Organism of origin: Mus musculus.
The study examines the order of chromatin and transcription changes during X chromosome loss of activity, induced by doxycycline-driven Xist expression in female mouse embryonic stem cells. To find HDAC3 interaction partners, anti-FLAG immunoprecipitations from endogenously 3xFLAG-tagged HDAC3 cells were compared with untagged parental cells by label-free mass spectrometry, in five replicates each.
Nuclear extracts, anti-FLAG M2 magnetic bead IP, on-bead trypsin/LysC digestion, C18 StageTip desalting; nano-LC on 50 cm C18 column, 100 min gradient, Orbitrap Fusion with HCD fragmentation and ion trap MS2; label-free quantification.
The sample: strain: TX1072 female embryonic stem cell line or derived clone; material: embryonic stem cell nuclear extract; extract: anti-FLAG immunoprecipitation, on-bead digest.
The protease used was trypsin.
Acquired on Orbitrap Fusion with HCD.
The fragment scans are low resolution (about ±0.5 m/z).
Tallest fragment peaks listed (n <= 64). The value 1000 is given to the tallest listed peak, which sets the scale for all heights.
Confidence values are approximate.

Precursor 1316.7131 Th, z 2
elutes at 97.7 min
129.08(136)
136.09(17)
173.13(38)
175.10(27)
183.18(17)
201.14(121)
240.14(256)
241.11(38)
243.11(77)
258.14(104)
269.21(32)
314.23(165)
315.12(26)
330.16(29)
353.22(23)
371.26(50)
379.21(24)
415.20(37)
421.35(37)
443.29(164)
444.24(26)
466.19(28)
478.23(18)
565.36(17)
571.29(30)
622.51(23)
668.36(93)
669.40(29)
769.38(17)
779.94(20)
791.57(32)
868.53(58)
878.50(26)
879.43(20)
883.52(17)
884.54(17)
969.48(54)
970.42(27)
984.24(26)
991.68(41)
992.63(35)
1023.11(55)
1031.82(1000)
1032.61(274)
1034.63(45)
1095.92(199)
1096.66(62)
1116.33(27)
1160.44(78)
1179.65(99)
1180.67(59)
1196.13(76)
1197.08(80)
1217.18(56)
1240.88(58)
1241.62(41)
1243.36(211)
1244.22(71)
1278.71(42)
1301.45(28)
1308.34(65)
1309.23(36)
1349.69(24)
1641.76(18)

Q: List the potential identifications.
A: SLIEKPPILGGSFNPITGTMLSGFR
Confidence: 0.99

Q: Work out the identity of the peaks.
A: 175.10: y1 | 379.21: y3 | 466.19: y4 | 868.53: y8 | 969.48: y9 | 1179.65: y11 | 1031.82: y20++ | 1095.92: y21++ | 201.14: b2 | 314.23: b3 | 443.29: b4 | 571.29: b5 | 668.36: b6 | 878.50: b8 | 991.68: b9 | 183.18: b2-H2O | 173.13: a2 | 415.20: a4 | 444.24: b4 M+1 | 669.40: b6 M+1 | 970.42: y9 M+1 | 1180.67: y11 M+1